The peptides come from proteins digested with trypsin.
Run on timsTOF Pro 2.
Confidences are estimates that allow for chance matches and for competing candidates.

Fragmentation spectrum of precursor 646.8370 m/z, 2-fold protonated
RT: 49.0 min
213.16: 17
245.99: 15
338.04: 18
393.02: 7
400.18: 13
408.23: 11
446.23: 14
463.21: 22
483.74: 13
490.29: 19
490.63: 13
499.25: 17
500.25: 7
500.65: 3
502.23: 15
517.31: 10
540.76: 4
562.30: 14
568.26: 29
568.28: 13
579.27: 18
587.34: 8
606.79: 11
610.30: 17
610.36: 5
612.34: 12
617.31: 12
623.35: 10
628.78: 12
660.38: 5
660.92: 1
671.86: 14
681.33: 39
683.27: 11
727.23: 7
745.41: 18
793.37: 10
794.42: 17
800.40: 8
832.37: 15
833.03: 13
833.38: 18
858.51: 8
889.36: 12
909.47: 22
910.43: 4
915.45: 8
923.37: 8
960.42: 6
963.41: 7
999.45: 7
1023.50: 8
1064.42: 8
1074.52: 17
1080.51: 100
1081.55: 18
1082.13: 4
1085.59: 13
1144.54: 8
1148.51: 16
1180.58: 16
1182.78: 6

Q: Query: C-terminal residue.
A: Arginine (R).

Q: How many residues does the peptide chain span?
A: 11 amino acid residues.

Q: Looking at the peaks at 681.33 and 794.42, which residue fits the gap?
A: A gap of 113.09 fits leucine or isoleucine (L/I), residue mass 113.08.

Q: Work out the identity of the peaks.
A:
- 681.33: y_5
- 794.42: y_6 +L
- 909.47: y_7 +D
- 1023.50: y_8 +N
- 1080.51: y_9 +G
- 540.76: y_9 2+
- 213.16: b_2 +VI
- 499.25: b_5 +GND
- 612.34: b_6 +L
- 446.23: y_7-H2O 2+
- 400.18: int(IGND)

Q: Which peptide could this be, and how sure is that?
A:
- VIGNDLN(+0.98)MIFR (fairly high)

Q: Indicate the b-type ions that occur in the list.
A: b2, b5 and b6.

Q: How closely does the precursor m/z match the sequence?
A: The calculated m/z equals 646.8370; accordingly, the error equals 0.0 ppm.